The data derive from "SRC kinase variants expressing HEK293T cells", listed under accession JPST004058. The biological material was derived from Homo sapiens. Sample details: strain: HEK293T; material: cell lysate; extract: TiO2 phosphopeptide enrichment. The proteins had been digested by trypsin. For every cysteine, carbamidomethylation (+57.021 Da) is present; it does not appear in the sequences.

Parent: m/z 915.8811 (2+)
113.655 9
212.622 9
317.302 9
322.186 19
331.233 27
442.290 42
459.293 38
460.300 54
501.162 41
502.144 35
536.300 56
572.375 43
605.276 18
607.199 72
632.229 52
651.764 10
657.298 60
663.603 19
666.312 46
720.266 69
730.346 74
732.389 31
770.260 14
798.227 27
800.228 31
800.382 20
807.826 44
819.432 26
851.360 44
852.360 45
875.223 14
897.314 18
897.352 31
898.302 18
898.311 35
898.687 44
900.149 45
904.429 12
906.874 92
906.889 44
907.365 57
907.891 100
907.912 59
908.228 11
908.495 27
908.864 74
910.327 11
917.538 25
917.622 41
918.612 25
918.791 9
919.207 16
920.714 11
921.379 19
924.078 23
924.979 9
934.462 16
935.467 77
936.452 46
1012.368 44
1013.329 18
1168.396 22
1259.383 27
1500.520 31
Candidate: EY[Phospho]QCHVDSCLQLAK, probability 99%
PTMs: phosphorylation on Y2
Molecular formula: C73H116N21O28PS2
Error: -0.1 ppm
Share of listed intensity explained: 22%
Bonds covered: 7 of 13
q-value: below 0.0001
Order not shown by the fragments: Y2-H5, S8-C9, L12-K14
Marked peaks: y(3) (331.233), y(4) (459.293), y(5) (572.375), y(7) (819.432), y(8) (934.462), y(13)²⁺ (851.360), b(5) (798.227), b(9) (1259.383), b(11) (1500.520), y(11)-NH3²⁺ (657.298), p-H2O²⁺ (906.874), p-NH3²⁺ (907.365)